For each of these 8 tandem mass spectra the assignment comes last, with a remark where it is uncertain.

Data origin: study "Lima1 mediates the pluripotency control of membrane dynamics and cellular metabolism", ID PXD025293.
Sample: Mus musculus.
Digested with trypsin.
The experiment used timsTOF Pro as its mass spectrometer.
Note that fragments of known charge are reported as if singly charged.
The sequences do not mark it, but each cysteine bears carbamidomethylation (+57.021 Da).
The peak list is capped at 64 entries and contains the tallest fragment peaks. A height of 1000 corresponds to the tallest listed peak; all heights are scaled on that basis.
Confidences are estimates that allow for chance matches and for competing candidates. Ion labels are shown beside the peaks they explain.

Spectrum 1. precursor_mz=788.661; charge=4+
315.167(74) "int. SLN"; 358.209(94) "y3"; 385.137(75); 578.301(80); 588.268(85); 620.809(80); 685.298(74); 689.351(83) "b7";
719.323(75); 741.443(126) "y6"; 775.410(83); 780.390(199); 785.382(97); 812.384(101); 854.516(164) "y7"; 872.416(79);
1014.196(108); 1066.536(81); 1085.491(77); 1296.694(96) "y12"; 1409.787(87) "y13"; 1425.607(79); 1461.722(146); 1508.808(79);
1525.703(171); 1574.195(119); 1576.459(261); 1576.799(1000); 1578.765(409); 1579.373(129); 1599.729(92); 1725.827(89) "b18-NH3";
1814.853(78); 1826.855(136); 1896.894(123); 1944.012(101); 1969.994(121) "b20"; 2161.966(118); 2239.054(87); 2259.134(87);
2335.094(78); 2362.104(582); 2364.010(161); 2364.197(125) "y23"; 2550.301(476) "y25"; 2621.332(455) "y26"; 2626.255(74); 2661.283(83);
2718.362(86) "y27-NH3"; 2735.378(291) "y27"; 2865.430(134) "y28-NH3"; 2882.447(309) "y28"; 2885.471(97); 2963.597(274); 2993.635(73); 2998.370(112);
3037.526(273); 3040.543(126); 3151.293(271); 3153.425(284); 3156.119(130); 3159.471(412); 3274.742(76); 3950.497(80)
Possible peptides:
1. IGVFNASVGSHLGQNSSSLNGGDVINLRPNK, probability 0.90
Mods: none; Monoisotopic mass: 3150.6170 Da; Intensity explained: 27%; Bond coverage: 12 of 30; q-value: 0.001

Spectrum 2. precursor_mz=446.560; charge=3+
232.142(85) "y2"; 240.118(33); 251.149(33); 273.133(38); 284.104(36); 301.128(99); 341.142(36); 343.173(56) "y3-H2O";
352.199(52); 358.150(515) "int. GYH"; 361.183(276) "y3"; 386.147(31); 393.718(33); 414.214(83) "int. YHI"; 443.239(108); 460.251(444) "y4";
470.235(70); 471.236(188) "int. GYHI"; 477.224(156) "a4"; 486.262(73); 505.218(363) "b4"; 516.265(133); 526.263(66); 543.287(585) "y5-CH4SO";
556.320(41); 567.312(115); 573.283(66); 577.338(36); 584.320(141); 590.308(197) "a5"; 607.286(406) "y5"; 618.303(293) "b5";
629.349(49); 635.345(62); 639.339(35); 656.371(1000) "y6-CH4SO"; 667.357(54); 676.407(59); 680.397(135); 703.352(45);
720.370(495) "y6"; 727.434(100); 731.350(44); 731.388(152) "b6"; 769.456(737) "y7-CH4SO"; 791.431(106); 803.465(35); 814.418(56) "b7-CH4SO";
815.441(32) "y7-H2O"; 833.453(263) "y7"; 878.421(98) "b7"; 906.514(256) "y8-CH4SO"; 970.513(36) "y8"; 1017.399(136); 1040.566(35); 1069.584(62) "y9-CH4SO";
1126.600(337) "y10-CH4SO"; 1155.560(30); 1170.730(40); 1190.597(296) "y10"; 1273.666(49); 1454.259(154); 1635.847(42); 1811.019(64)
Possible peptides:
1. FGYHIIM[Oxidation]VEGR, probability 0.99
Mods: oxidation on M7; Monoisotopic mass: 1336.6598 Da; Intensity explained: 75%; Bond coverage: 8 of 10; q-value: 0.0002

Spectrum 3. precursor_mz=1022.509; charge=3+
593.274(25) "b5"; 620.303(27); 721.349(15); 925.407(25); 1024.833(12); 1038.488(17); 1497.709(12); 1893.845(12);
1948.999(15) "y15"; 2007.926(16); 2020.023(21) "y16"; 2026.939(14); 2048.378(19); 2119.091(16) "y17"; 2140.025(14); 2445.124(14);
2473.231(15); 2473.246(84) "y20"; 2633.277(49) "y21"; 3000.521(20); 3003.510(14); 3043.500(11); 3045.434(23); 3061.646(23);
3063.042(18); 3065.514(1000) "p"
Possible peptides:
1. LGYVCPQEVAPM[Oxidation]LQQFIRPWCTSLR, probability 0.60

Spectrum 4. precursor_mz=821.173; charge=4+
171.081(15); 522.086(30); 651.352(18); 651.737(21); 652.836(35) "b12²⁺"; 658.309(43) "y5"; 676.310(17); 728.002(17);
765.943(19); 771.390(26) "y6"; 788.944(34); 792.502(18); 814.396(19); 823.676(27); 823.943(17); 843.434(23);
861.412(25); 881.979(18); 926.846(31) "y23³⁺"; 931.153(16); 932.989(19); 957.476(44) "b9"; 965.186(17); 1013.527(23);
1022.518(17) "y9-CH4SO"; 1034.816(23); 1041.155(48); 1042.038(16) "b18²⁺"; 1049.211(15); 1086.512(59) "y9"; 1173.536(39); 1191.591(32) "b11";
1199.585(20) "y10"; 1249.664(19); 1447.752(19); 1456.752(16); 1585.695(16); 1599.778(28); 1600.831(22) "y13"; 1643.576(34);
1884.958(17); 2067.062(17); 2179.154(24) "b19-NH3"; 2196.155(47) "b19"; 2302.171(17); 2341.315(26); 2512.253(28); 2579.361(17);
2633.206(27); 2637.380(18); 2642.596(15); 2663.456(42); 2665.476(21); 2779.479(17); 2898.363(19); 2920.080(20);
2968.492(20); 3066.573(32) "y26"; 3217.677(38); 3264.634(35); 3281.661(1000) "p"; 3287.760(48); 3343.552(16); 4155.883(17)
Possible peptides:
1. NTSSNRPLSPHLTIYKWSLPM[Oxidation]ALSVCHR, probability 0.90
Mods: oxidation on M21; Monoisotopic mass: 3280.6598 Da; Intensity explained: 56%; Bond coverage: 10 of 27; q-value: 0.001

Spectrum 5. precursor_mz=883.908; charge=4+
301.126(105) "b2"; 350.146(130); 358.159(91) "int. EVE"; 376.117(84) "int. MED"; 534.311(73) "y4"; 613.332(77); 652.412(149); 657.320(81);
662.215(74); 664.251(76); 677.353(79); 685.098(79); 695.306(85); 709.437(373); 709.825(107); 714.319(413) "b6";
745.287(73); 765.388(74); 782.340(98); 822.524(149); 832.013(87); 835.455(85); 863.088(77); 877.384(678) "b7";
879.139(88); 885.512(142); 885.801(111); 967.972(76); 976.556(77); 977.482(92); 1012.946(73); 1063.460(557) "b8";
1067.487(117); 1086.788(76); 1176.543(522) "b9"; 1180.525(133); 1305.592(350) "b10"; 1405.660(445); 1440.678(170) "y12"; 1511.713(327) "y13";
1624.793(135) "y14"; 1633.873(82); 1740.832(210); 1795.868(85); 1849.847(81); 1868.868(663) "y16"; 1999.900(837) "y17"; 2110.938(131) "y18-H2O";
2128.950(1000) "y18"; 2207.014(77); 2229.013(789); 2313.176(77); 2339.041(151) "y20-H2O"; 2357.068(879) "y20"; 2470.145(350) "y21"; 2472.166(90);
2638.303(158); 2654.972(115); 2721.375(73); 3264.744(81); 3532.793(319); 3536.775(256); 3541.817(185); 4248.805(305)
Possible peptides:
1. HYNLGEYWIEVEMEDLASFDEELADHLHK, probability 0.90
Mods: none; Monoisotopic mass: 3531.5929 Da; Intensity explained: 54%; Bond coverage: 13 of 28; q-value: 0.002

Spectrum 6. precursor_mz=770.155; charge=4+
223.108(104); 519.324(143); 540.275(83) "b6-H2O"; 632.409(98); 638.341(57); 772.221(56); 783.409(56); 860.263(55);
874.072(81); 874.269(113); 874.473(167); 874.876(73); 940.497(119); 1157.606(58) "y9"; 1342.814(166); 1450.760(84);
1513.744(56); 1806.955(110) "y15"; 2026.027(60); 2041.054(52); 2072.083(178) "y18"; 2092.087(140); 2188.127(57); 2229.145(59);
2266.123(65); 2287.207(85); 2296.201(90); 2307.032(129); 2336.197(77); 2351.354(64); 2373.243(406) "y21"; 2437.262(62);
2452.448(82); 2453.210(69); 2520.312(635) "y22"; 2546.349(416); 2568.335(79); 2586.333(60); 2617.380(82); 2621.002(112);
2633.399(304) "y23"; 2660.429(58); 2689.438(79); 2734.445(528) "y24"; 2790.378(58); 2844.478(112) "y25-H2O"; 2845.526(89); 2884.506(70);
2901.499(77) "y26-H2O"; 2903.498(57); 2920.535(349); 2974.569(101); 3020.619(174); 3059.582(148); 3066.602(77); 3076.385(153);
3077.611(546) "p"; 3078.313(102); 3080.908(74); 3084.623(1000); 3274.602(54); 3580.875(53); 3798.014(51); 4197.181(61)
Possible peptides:
1. SAGQTLFSTIGAHGTLLQHSTWHTVIWK, probability 0.90
Mods: none; Monoisotopic mass: 3076.5883 Da; Intensity explained: 33%; Bond coverage: 7 of 27; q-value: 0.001

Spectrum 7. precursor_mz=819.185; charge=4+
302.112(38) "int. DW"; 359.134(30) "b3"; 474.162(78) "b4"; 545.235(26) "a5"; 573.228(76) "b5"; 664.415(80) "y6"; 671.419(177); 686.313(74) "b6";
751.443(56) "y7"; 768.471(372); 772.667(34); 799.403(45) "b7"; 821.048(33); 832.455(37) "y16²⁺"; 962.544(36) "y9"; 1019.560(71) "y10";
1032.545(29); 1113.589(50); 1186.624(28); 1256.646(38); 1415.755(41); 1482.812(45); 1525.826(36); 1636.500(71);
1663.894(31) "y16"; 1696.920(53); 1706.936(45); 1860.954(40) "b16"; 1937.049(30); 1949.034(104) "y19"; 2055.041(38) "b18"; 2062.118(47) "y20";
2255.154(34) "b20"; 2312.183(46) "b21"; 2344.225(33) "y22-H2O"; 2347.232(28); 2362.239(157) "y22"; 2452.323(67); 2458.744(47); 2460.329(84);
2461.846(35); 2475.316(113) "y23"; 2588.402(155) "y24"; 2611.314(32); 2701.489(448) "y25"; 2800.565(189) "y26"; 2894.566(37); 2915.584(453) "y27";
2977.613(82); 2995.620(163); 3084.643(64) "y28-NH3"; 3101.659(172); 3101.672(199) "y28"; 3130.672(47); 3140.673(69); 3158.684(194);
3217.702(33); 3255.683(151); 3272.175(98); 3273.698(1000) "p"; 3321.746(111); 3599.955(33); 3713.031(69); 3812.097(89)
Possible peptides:
1. GDWDVLILHYLGLDHIGHISGPNSPLIGHK, probability 0.99
Mods: none; Monoisotopic mass: 3272.7095 Da; Intensity explained: 58%; Bond coverage: 16 of 29; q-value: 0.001

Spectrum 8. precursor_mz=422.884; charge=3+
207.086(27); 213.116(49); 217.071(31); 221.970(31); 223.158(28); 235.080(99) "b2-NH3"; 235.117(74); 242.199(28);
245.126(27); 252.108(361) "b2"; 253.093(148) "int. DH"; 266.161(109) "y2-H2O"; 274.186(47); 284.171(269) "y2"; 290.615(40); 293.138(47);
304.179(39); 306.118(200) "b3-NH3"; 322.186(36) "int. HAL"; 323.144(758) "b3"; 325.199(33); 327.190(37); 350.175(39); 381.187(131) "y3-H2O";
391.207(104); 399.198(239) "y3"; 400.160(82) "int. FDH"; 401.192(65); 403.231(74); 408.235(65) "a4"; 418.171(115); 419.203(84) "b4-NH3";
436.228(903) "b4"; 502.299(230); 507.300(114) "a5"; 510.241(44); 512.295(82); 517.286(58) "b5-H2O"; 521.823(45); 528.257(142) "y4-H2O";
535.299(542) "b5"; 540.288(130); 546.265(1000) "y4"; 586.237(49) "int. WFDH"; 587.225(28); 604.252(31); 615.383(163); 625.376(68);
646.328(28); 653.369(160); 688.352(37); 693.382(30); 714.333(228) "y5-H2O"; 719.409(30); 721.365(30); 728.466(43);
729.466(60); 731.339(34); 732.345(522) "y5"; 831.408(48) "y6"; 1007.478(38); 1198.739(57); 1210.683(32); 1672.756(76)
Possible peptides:
1. NHALVWFDHK, probability 0.99
Mods: none; Monoisotopic mass: 1265.6305 Da; Intensity explained: 72%; Bond coverage: 7 of 9; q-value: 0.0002